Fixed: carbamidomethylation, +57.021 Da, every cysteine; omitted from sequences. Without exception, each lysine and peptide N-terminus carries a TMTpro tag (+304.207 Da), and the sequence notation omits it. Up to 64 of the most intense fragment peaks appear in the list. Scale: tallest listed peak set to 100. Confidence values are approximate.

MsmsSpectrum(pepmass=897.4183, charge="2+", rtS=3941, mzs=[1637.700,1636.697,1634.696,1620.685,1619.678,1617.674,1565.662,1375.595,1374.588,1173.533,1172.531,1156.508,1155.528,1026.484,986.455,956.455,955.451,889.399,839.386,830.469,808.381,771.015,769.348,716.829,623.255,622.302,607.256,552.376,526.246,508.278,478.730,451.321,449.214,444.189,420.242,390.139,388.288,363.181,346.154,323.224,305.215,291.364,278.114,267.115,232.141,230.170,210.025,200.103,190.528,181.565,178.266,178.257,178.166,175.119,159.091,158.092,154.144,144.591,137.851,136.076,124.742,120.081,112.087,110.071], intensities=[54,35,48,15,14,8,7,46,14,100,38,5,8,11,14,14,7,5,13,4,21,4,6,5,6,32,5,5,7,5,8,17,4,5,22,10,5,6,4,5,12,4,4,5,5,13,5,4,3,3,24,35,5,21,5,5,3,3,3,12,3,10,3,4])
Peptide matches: {"DSDWFAQNYMGR": 0.99}
Mods: only the fixed ones
Formula: C73[13C]7H113N19[15N]2O24S
Calculated monoisotopic mass: 1792.8164 Da
Precursor mass error: +3.2 ppm
Matched intensity: 31%
Neutral mass: 1792.822 Da
Cleavage: one end was not made by the enzyme
Order taken from the database: S2-D3, Q7-N8
Fragment matches: 1172.531 [y9] | 622.302 [b3] | 420.242 [b1] | 808.381 [b4] | 175.119 [y1] | 1374.588 [y11] | 986.455 [y8] | 839.386 [y7] | 305.215 [tag ion] | 136.076 [imm Y] | 1026.484 [b6] | 120.081 [imm F] | 955.451 [b5] | 526.246 [y4] | 363.181 [y3] | 158.092 [y1-NH3] | 232.141 [y2] | 159.091 [imm W] | 346.154 [y3-NH3] | 112.087 [imm R-NH3]

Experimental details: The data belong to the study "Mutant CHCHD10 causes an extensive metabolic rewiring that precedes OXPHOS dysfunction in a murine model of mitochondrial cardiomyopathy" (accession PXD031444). Species sampled: Mus musculus. The study asks how mutant CHCHD10 drives metabolic rewiring and the mitochondrial integrated stress response in the heart before bioenergetic failure. Heart tissue from CHCHD10 knock-in mutant mice and wild-type controls was profiled by proteomics. Sample conditions: material: heart. Proteolytic enzyme: trypsin. The fragmentation method was HCD, and the measurements were made on Orbitrap Fusion Lumos.